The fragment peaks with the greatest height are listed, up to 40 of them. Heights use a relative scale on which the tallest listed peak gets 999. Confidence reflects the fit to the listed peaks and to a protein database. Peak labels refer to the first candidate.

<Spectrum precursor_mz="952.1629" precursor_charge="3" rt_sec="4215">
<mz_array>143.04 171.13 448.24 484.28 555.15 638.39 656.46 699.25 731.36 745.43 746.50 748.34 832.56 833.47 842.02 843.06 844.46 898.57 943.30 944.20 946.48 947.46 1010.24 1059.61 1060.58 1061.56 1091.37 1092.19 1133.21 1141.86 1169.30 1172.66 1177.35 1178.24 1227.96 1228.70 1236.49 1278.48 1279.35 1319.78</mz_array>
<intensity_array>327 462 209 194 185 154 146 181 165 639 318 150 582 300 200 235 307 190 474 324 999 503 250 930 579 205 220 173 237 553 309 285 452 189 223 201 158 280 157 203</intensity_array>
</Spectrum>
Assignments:
  448.24 y4
  745.43 y7 +PTV
  832.56 y8 +S
  946.48 y9 +N
  1059.61 y10 +L
  1172.66 y11 +I
  1319.78 y12 +F
  1091.37 y19^2
  1141.86 y20^2 +T
  1177.35 y21^2 +A
  1227.96 y22^2 +T
  171.13 b2 +GL
  842.02 b15^2
  898.57 b16^2 +I
  484.28 b5-H2O
  143.04 a2
  1278.48 y23^2 or b12
  746.50 y7+i
  833.47 y8+i
  947.46 y9+i
  1060.58 y10+i
Hits: {"GLETTATYDPKTQEFILNSPTVTSIK": "99%"}
Mods: none
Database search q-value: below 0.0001
Measured neutral mass: 2853.467 Da
Stretches of unproven order: G1-L2, E3-T4, Y8-E14, P20-V22, T23-K26

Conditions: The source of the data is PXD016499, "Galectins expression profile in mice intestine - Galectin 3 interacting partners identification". Sample origin: Mus musculus. Sample details: strain: C57BL/6; material: jejunum enterocytes. Digested with trypsin. Which fragmentation method? HCD. MS2 resolution: low (0.5 m/z tolerance).